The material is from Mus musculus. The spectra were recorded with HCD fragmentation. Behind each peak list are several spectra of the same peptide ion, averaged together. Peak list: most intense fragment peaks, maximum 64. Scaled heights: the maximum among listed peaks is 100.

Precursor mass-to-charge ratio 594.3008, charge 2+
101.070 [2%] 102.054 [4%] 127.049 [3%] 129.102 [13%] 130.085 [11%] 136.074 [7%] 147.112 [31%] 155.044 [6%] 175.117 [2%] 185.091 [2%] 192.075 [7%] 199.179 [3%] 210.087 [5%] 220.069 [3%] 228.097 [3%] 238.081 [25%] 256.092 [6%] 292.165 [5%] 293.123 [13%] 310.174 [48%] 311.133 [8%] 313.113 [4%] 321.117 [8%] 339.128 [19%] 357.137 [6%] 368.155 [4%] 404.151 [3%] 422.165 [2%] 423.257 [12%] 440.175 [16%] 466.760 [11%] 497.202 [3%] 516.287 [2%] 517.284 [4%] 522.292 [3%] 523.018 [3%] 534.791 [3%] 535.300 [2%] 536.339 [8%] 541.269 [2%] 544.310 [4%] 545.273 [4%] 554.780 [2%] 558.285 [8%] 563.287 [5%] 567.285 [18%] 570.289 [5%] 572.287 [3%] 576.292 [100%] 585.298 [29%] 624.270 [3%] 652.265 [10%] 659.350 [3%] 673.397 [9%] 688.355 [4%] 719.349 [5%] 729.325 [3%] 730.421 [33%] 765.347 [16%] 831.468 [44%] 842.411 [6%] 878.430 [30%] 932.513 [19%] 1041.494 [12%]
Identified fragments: 147.112 (y(1) +K); 310.174 (y(2) +Y); 567.285 (y(4) +QE); 878.430 (b(7)); 1041.494 (b(8) +Y); 129.102 (y(1)-H2O); 130.085 (y(1)-NH3); 292.165 (y(2)-H2O); 585.298 (parent-H2O++); 101.070 (Imm-Q); 102.054 (Imm-E); 136.074 (Imm-Y)
Proposed peptide: KLDTYQEYK (fair)